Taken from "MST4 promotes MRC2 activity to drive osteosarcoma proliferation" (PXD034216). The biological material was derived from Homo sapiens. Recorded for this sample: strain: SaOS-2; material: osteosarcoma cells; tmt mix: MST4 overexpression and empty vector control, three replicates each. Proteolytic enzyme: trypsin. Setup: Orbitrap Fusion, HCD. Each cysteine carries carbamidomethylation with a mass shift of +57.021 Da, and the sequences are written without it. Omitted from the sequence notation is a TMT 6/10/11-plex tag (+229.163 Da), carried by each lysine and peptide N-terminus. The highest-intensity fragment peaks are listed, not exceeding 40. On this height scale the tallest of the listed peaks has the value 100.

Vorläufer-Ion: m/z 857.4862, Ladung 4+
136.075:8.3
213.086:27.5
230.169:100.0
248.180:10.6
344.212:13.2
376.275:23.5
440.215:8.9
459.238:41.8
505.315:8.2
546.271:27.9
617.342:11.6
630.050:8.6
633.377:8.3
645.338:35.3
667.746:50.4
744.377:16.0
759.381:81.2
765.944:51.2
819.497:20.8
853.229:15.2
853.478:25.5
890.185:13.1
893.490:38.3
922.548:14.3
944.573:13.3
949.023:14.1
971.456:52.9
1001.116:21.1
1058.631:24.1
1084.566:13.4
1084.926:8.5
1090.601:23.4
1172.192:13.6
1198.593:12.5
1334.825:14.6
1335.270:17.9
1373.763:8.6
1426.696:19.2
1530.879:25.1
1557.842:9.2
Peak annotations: 230.169 [intact tag]; 759.381 [b(5)]; 971.456 [b(7)]; 765.944 [y(11)^2+]; 667.746 [y(13)^3+]; 459.238 [b(2)]; 893.490 [y(5)]; 645.338 [b(4)]; 546.271 [b(3)]; 213.086 [internal PD]; 853.478 [precursor-NH3^4+ iso1]; 1530.879 [y(11)]; 1058.631 [y(14)^2+]; 376.275 [y(1)]; 1001.116 [y(13)^2+]; 819.497 [y(17)^3+]; 1426.696 [b(11)]; 853.229 [precursor-NH3^4+]; 949.023 [b(13)^2+]; 1172.192 [y(16)^2+]; 944.573 [y(12)^2+]; 344.212 [b(1)]; 890.185 [y(19)^3+]; 1198.593 [b(9)]; 617.342 [a(4)]; 440.215 [internal NPDI]; 630.050 [y(12)^3+]; 136.075 [Y immonium]; 633.377 [y(3)]; 505.315 [y(2)]
What it could be:
#1 NDSVNPDINIDLKPTAVLRPYQEK 99%
Chemical formula: C144[13C]12H255N36[15N]3O46
Mass error: +0.9 ppm
Matched intensity: 86%
Backbone bonds with an ion: 16 of 23
From protein: General transcription and DNA repair factor IIH helicase/translocase subunit XPB (ERCC3, P19447)
Organism: Homo sapiens
Precursor neutral mass: 3425.916 Da
Residues whose order the peaks leave open: P6-D7, P14-R19, P20-Y21